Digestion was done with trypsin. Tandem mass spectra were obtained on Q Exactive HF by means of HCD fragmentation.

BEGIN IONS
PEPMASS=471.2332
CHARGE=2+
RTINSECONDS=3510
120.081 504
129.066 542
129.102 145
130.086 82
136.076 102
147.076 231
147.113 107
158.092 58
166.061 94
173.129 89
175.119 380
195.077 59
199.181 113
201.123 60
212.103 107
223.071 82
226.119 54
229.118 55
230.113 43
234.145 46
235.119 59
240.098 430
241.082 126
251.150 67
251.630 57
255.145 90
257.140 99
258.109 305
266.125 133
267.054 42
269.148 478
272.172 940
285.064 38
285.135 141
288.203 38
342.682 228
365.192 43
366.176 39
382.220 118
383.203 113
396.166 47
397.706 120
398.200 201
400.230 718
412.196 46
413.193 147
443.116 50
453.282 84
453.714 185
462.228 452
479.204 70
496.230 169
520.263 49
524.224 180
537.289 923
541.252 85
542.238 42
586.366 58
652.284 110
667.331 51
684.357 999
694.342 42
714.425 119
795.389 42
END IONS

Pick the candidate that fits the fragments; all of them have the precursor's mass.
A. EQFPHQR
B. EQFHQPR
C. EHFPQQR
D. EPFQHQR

Best fit: B
Matched b and y ions: 6 for A, 9 for B, 1 for C and 1 for D.

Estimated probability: 99%
Peak labels: y5 684.357, y2 272.172, y4 537.289, y3 400.230, Imm-F 120.081, y4(2+) 269.148, parent-18(2+) 462.228, b2-18 240.098, y1 175.119, b2 258.109, y5(2+) 342.682, y6-17(2+) 398.200, b4-18 524.224, int QFH 413.193, int FH 285.135, int HQ 266.125, b2-17 241.082, y3-18 382.220, y3-17 383.203, b5-18 652.284, int FH-28 257.140, y2-17 255.145, int QFHQ 541.252, y1-17 158.092, int QP 226.119, y5-17 667.331, y4-17 520.263, a2 230.113, b4 542.238, y6-17 795.389